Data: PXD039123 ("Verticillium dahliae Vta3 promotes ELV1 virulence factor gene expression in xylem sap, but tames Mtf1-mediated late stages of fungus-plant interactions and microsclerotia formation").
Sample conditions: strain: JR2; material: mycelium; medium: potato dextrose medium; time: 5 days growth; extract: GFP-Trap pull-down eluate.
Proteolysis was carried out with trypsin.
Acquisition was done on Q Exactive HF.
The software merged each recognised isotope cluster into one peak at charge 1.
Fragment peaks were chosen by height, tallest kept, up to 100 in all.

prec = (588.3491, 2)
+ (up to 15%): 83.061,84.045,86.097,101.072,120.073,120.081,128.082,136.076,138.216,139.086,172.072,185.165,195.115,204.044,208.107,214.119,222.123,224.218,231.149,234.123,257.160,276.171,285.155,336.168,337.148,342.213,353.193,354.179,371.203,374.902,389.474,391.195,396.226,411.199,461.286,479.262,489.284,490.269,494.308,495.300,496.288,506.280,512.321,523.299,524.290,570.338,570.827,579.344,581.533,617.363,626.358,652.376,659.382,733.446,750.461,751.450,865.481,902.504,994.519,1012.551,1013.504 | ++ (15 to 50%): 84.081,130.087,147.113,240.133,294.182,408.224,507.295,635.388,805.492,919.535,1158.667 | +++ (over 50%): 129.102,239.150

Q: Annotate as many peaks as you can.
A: 147.113 is y(1) +K, 294.182 is y(2) +F, 408.224 is y(3) +N, 507.295 is y(4) +V, 635.388 is y(5) +K, 805.492 is y(7) +GI, 919.535 is y(8) +N, 257.160 is b(2) +QK, 371.203 is b(3) +N, 129.102 is y(1)-H2O, 130.087 is y(1)-NH3, 276.171 is y(2)-H2O, 391.195 is y(3)-NH3, 489.284 is y(4)-H2O, 490.269 is y(4)-NH3, 902.504 is y(8)-NH3, 239.150 is b(2)-H2O, 240.133 is b(2)-NH3, 353.193 is b(3)-H2O, 354.179 is b(3)-NH3, 411.199 is b(4)-NH3, 523.299 is b(5)-H2O, 652.376 is b(6)-NH3, 750.461 is b(7)-H2O, 751.450 is b(7)-NH3, 865.481 is b(8)-NH3, 1012.551 is b(9)-NH3, 101.072 is a(1), 579.344 is prec-H2O++, 172.072 is internal NG, 214.119 is internal VN, 285.155 is internal NGI, 342.213 is internal KVN, 84.045 is imm(Q-NH3), 84.081 is imm(K-NH3), 86.097 is imm(L/I), 120.081 is imm(F)

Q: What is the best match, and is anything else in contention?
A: QKNGIKVNFK (99%)

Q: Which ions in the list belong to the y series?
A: y1, y2, y3, y4, y5, y7 and y8.

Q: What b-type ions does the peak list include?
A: b2 and b3.